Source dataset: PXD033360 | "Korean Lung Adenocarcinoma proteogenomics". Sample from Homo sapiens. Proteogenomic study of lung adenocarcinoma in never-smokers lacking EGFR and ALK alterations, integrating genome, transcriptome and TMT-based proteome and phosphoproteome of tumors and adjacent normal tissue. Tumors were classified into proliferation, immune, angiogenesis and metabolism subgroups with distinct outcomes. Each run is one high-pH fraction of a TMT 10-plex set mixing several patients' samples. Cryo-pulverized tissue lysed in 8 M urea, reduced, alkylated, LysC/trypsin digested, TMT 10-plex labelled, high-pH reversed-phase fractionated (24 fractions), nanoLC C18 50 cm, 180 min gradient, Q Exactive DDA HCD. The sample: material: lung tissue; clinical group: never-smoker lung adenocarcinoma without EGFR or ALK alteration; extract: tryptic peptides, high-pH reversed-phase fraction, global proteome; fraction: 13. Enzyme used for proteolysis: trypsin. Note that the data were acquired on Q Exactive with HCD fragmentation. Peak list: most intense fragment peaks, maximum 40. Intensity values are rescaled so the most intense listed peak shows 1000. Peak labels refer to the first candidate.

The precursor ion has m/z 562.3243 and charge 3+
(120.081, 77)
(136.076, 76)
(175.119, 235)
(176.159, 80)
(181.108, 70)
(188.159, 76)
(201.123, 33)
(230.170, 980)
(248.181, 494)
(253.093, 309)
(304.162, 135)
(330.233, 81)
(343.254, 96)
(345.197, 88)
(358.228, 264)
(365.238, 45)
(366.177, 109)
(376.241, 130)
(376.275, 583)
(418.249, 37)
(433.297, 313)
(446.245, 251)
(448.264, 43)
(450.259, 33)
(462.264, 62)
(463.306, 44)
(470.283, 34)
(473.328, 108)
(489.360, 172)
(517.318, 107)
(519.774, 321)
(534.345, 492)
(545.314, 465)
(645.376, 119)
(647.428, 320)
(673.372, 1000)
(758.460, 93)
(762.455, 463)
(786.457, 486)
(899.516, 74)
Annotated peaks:
- 376.275: y1
- 433.297: y2
- 534.345: y3
- 647.428: y4
- 762.455: y5
- 899.516: y6
- 450.259: y6++
- 345.197: b1
- 446.245: b2
- 545.314: b3
- 673.372: b4
- 786.457: b5
- 462.264: b6++
- 519.774: b7++
- 418.249: a2
- 517.318: a3
- 645.376: a4
- 758.460: a5
- 201.123: TV internal
- 253.093: HD internal
- 366.177: IHD internal
- 230.170: tag ion
Leading candidate: [+229.1629]-DTVQIHDITGK[+229.1629] (prob. 99%)
Mods: a TMT 6/10/11-plex tag on the N-terminus and a TMT 6/10/11-plex tag on K11
Monoisotopic mass: 1683.9561 Da
Matched intensity: 75%
Protein: Fibrinogen gamma chain (FGG, P02679)
Order taken from the database: none